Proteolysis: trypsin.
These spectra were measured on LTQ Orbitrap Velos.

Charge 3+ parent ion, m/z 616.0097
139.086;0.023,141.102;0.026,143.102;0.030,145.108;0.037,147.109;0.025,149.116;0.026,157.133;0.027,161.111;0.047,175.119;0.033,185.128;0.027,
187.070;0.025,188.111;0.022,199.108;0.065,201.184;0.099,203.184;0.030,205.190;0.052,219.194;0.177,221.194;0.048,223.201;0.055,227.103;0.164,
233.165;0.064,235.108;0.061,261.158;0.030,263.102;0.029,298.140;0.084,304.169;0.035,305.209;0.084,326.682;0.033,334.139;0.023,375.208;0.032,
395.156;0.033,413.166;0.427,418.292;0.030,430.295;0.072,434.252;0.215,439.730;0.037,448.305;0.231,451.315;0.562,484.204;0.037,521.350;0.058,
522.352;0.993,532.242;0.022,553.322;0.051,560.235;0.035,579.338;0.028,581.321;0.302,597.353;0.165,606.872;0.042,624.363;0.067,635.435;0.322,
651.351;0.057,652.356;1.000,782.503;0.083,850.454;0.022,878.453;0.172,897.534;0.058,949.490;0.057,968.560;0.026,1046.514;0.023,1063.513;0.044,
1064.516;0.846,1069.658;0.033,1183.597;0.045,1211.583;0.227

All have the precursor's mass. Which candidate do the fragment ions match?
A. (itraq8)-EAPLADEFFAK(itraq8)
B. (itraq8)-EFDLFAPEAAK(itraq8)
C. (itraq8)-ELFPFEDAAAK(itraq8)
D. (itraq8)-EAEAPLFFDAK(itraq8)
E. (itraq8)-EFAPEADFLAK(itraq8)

E, namely (itraq8)-EFAPEADFLAK(itraq8). Matched b and y ions stand at 3 for A, 4 for B, 3 for C, 3 for D and 13 for E.

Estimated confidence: 0.99
Peaks accounted for:
| m/z | ion |
|---|---|
| 451.315 | y1 |
| 522.352 | y2 |
| 635.435 | y3 |
| 782.503 | y4 |
| 897.534 | y5 |
| 968.560 | y6 |
| 434.252 | b1 |
| 581.321 | b2 |
| 652.356 | b3 |
| 878.453 | b5 |
| 949.490 | b6 |
| 1064.516 | b7 |
| 1211.583 | b8 |
| 1046.514 | b7-18 |
| 553.322 | a2 |
| 624.363 | a3 |
| 850.454 | a5 |
| 157.133 | internal-LA-28 |
| 185.128 | internal-LA |
| 187.070 | internal-AD |
| 199.108 | internal-PE-28 |
| 227.103 | internal-PE |
| 233.165 | internal-FL-28 |
| 235.108 | internal-DF-28 |
| 261.158 | internal-FL |
| 263.102 | internal-DF |
| 298.140 | internal-APE |
| 334.139 | internal-ADF |
| 413.166 | internal-PEAD |
| 560.235 | internal-PEADF |
| 305.209 | whole tag |